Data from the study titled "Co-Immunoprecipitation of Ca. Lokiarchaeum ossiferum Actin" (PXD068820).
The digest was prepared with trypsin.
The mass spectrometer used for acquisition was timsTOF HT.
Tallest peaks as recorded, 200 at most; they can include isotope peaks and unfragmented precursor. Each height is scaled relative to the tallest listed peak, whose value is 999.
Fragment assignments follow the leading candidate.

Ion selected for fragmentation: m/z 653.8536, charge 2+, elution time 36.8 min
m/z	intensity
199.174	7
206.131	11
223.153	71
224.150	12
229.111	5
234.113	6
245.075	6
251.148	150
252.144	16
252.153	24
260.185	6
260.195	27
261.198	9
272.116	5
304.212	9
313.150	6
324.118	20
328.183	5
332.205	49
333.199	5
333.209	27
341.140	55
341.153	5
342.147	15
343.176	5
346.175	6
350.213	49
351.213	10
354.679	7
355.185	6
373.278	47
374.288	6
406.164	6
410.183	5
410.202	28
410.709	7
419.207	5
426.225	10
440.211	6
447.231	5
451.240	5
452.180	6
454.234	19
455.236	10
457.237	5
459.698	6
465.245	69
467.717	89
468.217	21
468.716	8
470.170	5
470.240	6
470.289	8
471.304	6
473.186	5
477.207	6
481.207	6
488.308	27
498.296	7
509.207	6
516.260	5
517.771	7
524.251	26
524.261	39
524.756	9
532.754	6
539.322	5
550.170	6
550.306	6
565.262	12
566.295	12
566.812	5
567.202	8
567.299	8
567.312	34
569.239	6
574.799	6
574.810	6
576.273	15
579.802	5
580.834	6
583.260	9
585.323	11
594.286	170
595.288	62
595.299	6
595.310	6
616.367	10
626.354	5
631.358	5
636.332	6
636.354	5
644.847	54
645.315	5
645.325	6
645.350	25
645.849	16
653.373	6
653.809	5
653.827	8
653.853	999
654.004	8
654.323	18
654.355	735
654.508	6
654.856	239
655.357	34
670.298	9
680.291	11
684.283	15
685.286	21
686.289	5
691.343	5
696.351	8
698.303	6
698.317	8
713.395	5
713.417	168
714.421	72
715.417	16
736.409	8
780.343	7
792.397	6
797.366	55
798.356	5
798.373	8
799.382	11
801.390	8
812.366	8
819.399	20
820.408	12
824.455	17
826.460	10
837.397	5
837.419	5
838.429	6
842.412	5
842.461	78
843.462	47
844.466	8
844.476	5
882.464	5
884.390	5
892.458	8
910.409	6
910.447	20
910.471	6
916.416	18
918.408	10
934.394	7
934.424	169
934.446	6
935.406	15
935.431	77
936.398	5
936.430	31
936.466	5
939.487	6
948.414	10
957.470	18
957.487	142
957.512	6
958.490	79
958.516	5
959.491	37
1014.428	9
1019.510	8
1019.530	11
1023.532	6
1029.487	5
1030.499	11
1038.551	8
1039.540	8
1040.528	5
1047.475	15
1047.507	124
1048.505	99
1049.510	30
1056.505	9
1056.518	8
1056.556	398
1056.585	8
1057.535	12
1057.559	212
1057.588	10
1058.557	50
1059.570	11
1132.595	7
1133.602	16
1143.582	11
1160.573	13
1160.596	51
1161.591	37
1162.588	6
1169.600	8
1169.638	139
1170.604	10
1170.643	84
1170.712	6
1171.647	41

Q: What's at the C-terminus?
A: That is lysine (K).

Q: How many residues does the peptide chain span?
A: It has 11 residues.

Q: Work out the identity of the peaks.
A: 260.195 is y2, 373.278 is y3, 488.308 is y4, 616.367 is y5, 691.343 is b6, 819.399 is b7, 934.424 is b8, 1047.507 is b9, 1160.596 is b10, 470.289 is y4-H2O, 801.390 is b7-H2O, 916.416 is b8-H2O, 1029.487 is b9-H2O, 1030.499 is b9-NH3, 1143.582 is b10-NH3, 1019.510 is a9, 1132.595 is a10, 644.847 is precursor-H2O^2, 653.853 is precursor^2, 261.198 is y2 iso1, 645.350 is precursor-H2O^2 iso1, 645.849 is precursor-H2O^2 iso2, 654.355 is precursor^2 iso1, 654.856 is precursor^2 iso2, 655.357 is precursor^2 iso3, 820.408 is b7 iso1, 935.431 is b8 iso1, 936.430 is b8 iso2, 1048.505 is b9 iso1, 1049.510 is b9 iso2, 1161.591 is b10 iso1, 1162.588 is b10 iso2

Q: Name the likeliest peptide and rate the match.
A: TNFSQLQDLLK
Estimated probability: 0.85
Other possibilities: none close

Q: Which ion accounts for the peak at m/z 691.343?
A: The identity of the m/z 691.343 peak is b6: the first 6 residues (TNFSQL), charge 1+.